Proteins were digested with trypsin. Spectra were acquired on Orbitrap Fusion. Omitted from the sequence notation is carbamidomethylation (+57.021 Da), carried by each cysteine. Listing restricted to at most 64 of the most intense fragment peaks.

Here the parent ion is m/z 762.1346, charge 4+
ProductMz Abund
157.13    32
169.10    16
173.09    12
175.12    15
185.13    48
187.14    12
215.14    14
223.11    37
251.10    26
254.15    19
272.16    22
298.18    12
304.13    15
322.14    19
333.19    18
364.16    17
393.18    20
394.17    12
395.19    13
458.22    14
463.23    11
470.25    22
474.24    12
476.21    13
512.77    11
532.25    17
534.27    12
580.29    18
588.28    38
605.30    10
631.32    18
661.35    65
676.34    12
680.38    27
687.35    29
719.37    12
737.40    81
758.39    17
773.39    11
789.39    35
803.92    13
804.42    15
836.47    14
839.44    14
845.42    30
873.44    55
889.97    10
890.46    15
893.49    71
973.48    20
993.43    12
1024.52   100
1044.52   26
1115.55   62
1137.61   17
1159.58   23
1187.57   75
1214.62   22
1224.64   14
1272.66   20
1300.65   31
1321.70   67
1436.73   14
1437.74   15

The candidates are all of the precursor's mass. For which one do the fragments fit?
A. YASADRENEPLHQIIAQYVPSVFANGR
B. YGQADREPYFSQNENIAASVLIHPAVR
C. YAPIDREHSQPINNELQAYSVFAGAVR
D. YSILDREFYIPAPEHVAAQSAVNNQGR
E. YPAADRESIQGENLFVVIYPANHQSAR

(D)
The matched b and y ions number 3 for A, 1 for B, 2 for C, 16 for D and 4 for E.

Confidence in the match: 99%
Peak annotations:
* 175.12 = y1
* 223.11 = a2
* 251.10 = b2
* 364.16 = int(PEH)
* 395.19 = int(PAPE)
* 463.23 = int(PEHV)
* 474.24 = y4
* 532.25 = int(PAPEH)
* 534.27 = int(PEHVA)
* 588.28 = y5
* 605.30 = int(PEHVAA)
* 631.32 = int(PAPEHV)
* 676.34 = y13 2+
* 687.35 = y6
* 758.39 = y7
* 789.39 = y15 2+
* 845.42 = y8
* 873.44 = y17 2+
* 973.48 = y9
* 1044.52 = y10
* 1115.55 = y11
* 1159.58 = a9
* 1187.57 = b9
* 1214.62 = y12
* 1272.66 = a10
* 1300.65 = b10
Further peaks fit a co-eluting peptide: IASYATAGLDPSIMGVGPIHASR (3+, m/z 762.06): b2 185.13, b3 272.16, y3 333.19, y4 470.25, y6 680.38, y7 737.40, y8 836.47, y9 893.49, y13 1321.70, y14 1436.73